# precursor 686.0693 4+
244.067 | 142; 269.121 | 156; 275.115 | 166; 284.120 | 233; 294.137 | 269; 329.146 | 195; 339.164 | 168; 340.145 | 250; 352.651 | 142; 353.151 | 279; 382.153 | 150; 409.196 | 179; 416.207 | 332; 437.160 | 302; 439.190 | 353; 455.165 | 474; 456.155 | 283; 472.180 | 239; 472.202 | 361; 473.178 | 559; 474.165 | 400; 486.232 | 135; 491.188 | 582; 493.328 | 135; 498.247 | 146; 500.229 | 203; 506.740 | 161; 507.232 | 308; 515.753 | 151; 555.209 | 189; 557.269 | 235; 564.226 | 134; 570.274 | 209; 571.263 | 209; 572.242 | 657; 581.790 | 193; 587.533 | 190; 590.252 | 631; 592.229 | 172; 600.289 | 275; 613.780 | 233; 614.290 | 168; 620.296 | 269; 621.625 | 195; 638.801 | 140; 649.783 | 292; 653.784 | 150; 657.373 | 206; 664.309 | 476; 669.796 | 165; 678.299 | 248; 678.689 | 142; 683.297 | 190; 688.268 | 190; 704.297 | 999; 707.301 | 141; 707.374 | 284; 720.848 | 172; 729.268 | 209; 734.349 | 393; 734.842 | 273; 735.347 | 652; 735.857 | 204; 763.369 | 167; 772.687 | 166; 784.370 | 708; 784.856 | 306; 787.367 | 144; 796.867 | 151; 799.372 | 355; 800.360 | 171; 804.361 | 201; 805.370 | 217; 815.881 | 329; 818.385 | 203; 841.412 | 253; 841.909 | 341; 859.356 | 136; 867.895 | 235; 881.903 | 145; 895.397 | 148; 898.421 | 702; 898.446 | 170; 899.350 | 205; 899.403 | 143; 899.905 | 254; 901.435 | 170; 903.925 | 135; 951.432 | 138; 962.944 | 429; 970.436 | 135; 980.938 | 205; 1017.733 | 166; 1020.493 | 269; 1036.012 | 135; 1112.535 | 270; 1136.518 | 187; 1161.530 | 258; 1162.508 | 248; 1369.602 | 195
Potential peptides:
- QC[Carbamidomethyl]TTVNLEDLVVAHHEMGHIQYF (prob. 0.99)
Formula: C120H181N33O37S2
Monoisotopic mass: 2740.2738 Da
Mass error: -9.4 ppm
Bond coverage: 12 of 22
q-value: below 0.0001
Precursor neutral mass: 2740.248 Da
Termini: one end was not made by the enzyme
Stretches of unproven order: Q1-C2, D9-L10, H14-E16, M17-Q21, Y22-F23
Identified fragments:
m/z 329.15: y2
m/z 416.21: int TTVN
m/z 439.19: y3-H2O
m/z 455.17: int HEMG
m/z 472.20: int NLED
m/z 473.18: b4-H2O
m/z 474.17: b4-NH3
m/z 491.19: b4
m/z 572.24: b5-H2O
m/z 590.25: b5
m/z 649.78: y10²⁺
m/z 704.30: b6
m/z 734.84: y12²⁺
m/z 784.37: y13²⁺
m/z 799.37: b7-H2O
m/z 800.36: b7-NH3
m/z 818.39: y21³⁺
m/z 895.40: y7
m/z 898.42: y15²⁺
m/z 962.94: y16²⁺
m/z 980.94: b17-NH3²⁺
m/z 1369.60: y11

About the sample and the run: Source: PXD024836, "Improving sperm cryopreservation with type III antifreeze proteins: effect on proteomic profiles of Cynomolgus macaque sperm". Sample details: organism: Macaca fascicularis; material: sperm. The proteins underwent trypsin digestion. Instrument for these spectra: timsTOF Pro.